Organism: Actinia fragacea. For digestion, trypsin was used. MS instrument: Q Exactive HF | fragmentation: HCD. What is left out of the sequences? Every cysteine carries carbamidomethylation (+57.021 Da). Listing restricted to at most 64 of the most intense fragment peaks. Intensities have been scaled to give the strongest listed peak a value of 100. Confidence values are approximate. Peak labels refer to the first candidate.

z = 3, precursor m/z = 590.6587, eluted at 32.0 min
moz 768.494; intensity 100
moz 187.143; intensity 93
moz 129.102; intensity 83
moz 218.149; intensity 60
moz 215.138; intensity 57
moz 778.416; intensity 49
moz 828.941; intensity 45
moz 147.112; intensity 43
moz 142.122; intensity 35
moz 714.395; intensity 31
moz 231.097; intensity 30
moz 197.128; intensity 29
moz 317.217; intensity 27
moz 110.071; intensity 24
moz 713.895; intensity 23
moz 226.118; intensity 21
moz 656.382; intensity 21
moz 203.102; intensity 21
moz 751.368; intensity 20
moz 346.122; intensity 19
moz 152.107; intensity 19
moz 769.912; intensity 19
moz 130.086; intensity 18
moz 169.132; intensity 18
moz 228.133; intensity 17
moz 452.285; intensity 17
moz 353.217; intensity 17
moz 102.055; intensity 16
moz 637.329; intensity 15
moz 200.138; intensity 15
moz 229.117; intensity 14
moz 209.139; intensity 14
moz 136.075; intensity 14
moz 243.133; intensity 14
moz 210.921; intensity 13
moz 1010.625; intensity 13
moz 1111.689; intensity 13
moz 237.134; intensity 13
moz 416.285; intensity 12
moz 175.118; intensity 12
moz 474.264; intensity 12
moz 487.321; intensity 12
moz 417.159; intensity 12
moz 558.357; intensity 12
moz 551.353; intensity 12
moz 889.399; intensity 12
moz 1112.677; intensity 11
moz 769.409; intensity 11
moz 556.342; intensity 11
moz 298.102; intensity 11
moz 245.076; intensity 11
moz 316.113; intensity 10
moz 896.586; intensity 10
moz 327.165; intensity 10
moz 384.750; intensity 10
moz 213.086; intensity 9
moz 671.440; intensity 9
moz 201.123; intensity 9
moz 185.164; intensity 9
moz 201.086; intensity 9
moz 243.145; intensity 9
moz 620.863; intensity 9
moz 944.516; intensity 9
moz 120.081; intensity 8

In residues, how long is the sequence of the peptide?
Length: 17 residues.

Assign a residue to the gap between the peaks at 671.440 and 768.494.
The separation is 97.054, consistent with proline (P) at residue mass 97.053.

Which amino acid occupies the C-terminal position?
Lysine, i.e. K.

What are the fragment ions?
147.112 = y1+, 218.149 = y2+, 317.217 = y3+, 416.285 = y4+, 487.321 = y5+, 558.357 = y6+, 671.440 = y7+, 768.494 = y8+, 384.750 = y8++, 896.586 = y9+, 1010.625 = y10+, 556.342 = y11++, 620.863 = y12++, 656.382 = y13++, 713.895 = y14++, 778.416 = y15++, 828.941 = y16++, 215.138 = b2+, 129.102 = y1-H2O+, 130.086 = y1-NH3+, 200.138 = y2-H2O+, 201.123 = y2-NH3+, 769.409 = y15-H2O++, 197.128 = b2-H2O+, 187.143 = a2+, 201.086 = internal AE, 203.102 = internal TE-CO, 213.086 = internal TE-H2O, 231.097 = internal TE, 243.145 = internal NK, 245.076 = internal ED, 298.102 = internal EDA-H2O, 316.113 = internal EDA, 346.122 = internal TED, 353.217 = internal PLAA, 417.159 = internal TEDA, 452.285 = internal PLAAV, 551.353 = internal PLAAVV, 102.055 = immonium E, 714.395 = y14++ M+1, 769.912 = y15-H2O++ M+1

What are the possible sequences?
ITEDAETNKPLAAVVAK 0.99

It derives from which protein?
Protocadherin-like protein (LOC116305706, A0A6P8J133, Actinia tenebrosa), residues 2125 to 2141.

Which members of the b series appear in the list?
b2.